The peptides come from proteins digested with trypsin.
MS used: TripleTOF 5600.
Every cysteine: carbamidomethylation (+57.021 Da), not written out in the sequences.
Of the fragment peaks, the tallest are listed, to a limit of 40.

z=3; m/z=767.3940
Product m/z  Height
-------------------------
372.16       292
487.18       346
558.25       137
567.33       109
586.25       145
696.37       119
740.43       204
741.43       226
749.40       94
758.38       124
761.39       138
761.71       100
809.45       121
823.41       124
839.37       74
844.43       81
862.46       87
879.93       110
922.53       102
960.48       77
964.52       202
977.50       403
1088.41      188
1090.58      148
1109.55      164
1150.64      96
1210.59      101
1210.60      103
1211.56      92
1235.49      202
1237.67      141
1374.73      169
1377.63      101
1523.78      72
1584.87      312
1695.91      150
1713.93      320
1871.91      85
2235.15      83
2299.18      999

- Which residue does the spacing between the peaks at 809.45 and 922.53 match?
  The peaks are 113.08 apart, matching leucine or isoleucine (L/I) with residue mass 113.08.

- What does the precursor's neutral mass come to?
  Multiplying (m/z − 1.00728) by 3 gives a neutral mass of 2299.160 Da.

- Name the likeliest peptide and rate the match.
  - QLMDVEPIHSDILLETYKR [probable]

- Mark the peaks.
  {"567.33": "y4", "696.37": "y5", "809.45": "y6", "922.53": "y7", "1150.64": "y9", "1237.67": "y10", "1374.73": "y11", "1584.87": "y13", "1713.93": "y14", "964.52": "y16++", "1695.91": "y14-H2O", "761.39": "parent-H2O+++", "761.71": "parent-NH3+++"}

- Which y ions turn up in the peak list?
  y4, y5, y6, y7, y9, y10, y11, y13, y14 and y16.

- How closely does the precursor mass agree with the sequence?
  The error is -12.2 ppm relative to the theoretical m/z of 767.4033.